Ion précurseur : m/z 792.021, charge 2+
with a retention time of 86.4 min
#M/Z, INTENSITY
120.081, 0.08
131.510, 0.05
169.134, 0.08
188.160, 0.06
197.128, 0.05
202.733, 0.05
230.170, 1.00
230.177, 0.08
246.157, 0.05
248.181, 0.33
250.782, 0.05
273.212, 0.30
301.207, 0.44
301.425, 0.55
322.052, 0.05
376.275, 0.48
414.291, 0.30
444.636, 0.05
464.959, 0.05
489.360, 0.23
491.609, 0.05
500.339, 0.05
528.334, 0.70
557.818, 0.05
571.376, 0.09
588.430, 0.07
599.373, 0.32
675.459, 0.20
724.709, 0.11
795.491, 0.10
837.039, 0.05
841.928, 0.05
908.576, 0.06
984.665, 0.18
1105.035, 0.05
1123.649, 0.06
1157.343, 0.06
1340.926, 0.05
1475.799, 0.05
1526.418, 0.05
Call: (+229.16)-ALNAPVLSVLK(+229.16) - confident, 99%
PTMs: a TMT 6/10/11-plex tag on the N-terminus and a TMT 6/10/11-plex tag on K11; Molecular formula: C68[13C]8H133N15[15N]2O18; Intensity explained: 69%; Cleavages seen: 9 of 10; Protein match: Sacsin (Sacs, Q9JLC8); Precursor neutral mass: 1582.027 Da
Assigned peaks: 169.13: internal-PV-CO; 197.13: internal-PV; 230.17: tag ion; 273.21: a1; 301.21: b1; 376.28: y1; 414.29: b2; 489.36: y2; 500.34: a3; 528.33: b3; 571.38: a4; 588.43: y3; 599.37: b4; 675.46: y4; 795.49: b6; 908.58: b7; 984.67: y7

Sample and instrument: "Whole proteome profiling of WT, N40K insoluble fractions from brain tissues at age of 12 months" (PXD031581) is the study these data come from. This one is from Mus musculus. Cleavage enzyme: trypsin. For these measurements the instrument was Q Exactive HF and fragmentation was done by HCD.